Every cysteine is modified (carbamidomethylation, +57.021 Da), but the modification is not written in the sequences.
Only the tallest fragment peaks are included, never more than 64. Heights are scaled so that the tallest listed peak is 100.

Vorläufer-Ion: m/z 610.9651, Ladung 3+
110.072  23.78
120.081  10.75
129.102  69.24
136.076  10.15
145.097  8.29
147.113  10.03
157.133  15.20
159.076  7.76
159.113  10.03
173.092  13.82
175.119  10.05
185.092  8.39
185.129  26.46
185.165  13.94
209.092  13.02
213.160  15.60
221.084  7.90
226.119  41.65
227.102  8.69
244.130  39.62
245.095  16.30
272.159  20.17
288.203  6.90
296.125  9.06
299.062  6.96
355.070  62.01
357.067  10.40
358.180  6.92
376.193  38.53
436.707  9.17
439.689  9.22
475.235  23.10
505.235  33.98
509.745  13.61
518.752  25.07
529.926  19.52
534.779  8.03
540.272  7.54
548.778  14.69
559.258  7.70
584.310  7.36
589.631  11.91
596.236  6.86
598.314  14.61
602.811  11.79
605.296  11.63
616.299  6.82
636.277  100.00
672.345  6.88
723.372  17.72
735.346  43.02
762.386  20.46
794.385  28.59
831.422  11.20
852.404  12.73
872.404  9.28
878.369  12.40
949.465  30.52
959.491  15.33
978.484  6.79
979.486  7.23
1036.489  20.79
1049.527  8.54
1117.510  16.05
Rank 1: KDPM(ox)LLSGTHVMEGSGR - secure, 99%
Chemical formula: C75H127N23O26S2; Monoisotopic mass: 1829.8764 Da; Mass error: -1.6 ppm; Bonds covered: 9 of 16; Observed mass: 1829.873 Da; Stretches of unproven order: K1-D2, P3-M4, S7-T9, G14-G16
Fragment ions: 175.12 is y1 +R, 376.19 is y4 +GSG, 505.24 is y5 +E, 636.28 is y6 +M, 735.35 is y7 +V, 872.40 is y8 +H, 436.71 is y8 2+, 1117.51 is y11 +SGT, 559.26 is y11 2+, 672.35 is y13 2+ +LL, 794.39 is y15 2+ +PM(ox), 529.93 is y15 3+, 244.13 is b2 +KD, 959.49 is b9, 548.78 is b10 2+ +H, 598.31 is b11 2+ +V, 358.18 is y4-H2O, 762.39 is y15-CH4SO 2+, 226.12 is b2-H2O, 227.10 is b2-NH3, 589.63 is p-CH4SO 3+, 605.30 is p-NH3 3+, 159.08 is GT internal, 245.10 is PM(ox) internal, 110.07 is imm. H

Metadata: The sample was sourced from Homo sapiens. The data were collected using HCD fragmentation.